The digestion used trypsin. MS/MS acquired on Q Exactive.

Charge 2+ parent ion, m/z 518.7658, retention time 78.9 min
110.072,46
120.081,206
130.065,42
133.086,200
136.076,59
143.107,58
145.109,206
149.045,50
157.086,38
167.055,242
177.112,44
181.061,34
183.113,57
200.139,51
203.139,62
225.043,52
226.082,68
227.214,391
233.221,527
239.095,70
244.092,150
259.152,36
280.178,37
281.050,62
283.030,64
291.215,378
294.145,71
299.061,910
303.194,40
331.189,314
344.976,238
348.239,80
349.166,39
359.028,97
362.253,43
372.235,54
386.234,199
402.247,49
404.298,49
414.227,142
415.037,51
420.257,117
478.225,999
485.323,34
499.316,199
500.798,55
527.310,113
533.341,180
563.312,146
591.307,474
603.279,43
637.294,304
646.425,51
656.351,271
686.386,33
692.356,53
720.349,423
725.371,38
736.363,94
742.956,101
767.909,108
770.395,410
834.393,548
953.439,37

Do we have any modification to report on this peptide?
Yes. Modification list: an iTRAQ 4-plex tag on the N-terminus and oxidation on M2.

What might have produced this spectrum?
  [iTRAQ4plex]-WM[Oxidation]LENLA, probability 0.95

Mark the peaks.
tag ion 145.109, y2 203.139, a1 303.194, b1 331.189, b2-CH4SO 414.227, b2 478.225, b3-CH4SO 527.310, a3 563.312, b3 591.307, b4-CH4SO 656.351, a4 692.356, b4 720.349, b5-CH4SO 770.395, b5 834.393

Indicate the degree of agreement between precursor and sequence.
From the calculated m/z, 518.7663, an error of -1.0 ppm follows.

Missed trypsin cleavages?
Zero.